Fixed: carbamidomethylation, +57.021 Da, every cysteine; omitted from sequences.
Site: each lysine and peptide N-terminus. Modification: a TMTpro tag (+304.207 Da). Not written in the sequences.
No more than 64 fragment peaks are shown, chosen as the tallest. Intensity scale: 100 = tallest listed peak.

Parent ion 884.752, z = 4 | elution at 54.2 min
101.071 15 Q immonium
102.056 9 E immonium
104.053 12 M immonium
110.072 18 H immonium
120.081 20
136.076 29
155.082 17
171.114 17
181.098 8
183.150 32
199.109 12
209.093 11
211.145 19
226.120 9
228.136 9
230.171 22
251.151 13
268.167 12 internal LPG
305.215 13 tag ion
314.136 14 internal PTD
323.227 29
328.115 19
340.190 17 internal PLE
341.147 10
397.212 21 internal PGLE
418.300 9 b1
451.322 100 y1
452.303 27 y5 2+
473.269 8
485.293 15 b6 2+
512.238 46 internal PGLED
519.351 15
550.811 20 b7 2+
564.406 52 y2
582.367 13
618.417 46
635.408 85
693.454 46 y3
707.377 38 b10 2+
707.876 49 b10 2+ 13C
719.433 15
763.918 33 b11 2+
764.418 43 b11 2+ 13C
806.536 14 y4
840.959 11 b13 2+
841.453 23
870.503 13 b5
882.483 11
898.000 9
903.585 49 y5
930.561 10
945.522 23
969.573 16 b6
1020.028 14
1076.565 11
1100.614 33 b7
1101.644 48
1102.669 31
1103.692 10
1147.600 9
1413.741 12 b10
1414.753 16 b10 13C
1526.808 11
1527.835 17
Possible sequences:
1. IHISDVMPTDLPGLEDLGVQPTPLELK: 90%
PTMs: only the fixed ones
Chemical formula: C147[13C]14H265N33[15N]4O48S
Theoretical neutral mass: 3534.9505 Da
Intensity explained: 53%
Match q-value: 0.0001

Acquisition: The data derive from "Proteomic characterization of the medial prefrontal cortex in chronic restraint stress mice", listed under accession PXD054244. Sample species: Mus musculus. Sample conditions: material: medial prefrontal cortex. Digest: trypsin. These spectra were measured on Orbitrap Fusion Lumos.